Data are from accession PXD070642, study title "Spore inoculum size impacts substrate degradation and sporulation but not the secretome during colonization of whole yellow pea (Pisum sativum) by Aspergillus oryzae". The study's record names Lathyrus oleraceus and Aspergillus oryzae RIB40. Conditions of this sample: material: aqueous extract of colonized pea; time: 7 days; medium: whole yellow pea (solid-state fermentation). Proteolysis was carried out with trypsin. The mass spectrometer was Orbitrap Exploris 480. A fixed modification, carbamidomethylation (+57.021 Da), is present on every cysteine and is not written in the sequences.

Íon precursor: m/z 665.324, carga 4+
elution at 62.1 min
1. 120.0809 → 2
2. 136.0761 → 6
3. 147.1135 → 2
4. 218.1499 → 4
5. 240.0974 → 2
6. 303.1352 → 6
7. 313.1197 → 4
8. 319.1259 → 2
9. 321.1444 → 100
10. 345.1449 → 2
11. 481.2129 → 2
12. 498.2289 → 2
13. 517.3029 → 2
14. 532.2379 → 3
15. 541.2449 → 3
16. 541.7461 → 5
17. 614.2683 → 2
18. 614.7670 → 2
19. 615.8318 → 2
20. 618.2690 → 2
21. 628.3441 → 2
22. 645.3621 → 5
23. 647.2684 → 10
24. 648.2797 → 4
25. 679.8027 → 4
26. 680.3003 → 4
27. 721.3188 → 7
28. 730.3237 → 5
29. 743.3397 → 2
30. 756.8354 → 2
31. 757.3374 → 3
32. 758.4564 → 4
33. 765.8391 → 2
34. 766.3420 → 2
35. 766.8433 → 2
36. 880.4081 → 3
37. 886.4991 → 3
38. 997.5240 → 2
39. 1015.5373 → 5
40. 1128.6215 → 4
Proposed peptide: NHHQTYVNSYNTAIEQLQEAVAK
P(correct): 99%
Runners-up: -
Modified residues: none
Cleavages seen: 12 of 22
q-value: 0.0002
Source protein: Superoxide dismutase (AO090003001062, Q2UJV1)
Organism: Aspergillus oryzae
Neutral mass: 2657.267 Da
Order taken from the database: N1-T5, Y6-V7, N8-S9, Y10-N11, Q16-L17, E19-V21
Fragment matches:
b12-H2O 2+	721.32
immonium Y	136.08
y6	645.36
y9	1015.54
b12 2+	730.32
b11 2+ iso1	680.30
b11 2+	679.80
y10	1128.62
y2	218.15
b9 2+	541.24
y8	886.50
b9-H2O 2+	532.24
b13-NH3 2+	757.34
b7	880.41
b13 2+ iso2	766.84
b13 2+ iso1	766.34
y9-H2O	997.52
b10-NH3 2+ iso1	614.77
y1	147.11
b13-H2O 2+	756.84
b10-NH3 2+	614.27
y5	517.30
b13 2+	765.84
b5	618.27